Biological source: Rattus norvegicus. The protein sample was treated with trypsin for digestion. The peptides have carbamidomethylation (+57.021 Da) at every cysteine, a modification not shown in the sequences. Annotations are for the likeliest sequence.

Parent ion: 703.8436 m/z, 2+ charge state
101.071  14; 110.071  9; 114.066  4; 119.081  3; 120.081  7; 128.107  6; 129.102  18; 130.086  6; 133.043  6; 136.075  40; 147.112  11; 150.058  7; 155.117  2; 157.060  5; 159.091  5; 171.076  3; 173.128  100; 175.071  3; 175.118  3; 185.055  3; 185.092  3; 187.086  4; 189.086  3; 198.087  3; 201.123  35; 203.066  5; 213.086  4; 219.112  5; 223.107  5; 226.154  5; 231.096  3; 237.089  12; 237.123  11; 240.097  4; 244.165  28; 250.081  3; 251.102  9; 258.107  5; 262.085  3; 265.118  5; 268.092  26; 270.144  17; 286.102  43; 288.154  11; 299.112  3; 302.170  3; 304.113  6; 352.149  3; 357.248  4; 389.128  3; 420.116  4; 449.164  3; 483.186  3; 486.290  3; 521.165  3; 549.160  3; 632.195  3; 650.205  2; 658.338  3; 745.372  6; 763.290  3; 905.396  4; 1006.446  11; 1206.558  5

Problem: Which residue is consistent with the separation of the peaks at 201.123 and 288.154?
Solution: The step is 87.031; serine (S) has residue mass 87.032 and matches it.

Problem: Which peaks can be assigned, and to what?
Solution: {"147.112": "y1 +K", "244.165": "y2 +P", "357.248": "y3 +L", "486.290": "y4 +E", "658.338": "y6 +GD", "745.372": "y7 +S", "905.396": "y8 +C", "1006.446": "y9 +T", "1206.558": "y11 +SI", "201.123": "b2 +TV", "288.154": "b3 +S", "129.102": "y1-H2O", "130.086": "y1-NH3", "226.154": "y2-H2O", "270.144": "b3-H2O", "173.128": "a2", "262.085": "internal TC", "302.170": "internal SIT", "389.128": "internal SGDE", "420.116": "internal CSGD", "133.043": "Imm-C(cam)"}

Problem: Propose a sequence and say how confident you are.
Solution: TVSITCSGDELPK
Chance of being right: 99%

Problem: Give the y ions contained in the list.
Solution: y1, y2, y3, y4, y6, y7, y8, y9 and y11.